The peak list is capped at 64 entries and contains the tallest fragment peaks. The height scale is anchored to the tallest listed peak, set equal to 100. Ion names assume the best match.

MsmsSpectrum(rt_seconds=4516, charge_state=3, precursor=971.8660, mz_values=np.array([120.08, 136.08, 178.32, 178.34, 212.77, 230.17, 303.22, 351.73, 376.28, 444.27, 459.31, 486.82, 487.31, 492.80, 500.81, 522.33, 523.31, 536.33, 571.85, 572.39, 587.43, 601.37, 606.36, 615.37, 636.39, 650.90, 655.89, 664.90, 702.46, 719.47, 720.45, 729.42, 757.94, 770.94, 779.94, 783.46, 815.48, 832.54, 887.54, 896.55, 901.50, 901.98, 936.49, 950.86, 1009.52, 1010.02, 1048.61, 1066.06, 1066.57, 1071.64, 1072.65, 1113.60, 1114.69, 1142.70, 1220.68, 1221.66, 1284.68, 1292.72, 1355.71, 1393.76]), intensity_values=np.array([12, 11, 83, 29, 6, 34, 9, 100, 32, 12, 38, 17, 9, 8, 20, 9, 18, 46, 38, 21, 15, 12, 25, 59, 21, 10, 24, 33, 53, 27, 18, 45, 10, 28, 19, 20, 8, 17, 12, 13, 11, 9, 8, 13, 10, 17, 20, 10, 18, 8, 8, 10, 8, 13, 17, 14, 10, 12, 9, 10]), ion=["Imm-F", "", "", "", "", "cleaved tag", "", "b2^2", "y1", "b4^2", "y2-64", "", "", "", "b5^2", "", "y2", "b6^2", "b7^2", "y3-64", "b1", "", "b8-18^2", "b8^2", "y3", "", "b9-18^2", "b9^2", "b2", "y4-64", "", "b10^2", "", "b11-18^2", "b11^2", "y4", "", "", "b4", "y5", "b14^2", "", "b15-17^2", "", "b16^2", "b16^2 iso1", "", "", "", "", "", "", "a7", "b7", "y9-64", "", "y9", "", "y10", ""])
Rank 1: (+229.16)-K(+229.16)N(+0.98)GQLAASVETAGDSELFLM(+15.99)K(+229.16) [0.99]
Formula: C119[13C]12H216N27[15N]3O41S; Monoisotopic mass: 2912.5774 Da; Precursor error: -0.4 ppm; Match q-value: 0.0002

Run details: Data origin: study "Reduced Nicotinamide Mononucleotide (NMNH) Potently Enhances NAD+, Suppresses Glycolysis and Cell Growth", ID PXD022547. Source organism: Homo sapiens. Conditions of this sample: material: cultured cells. The protein sample was treated with trypsin for digestion. Instrument used: Orbitrap Fusion Lumos. Fragmentation used: HCD.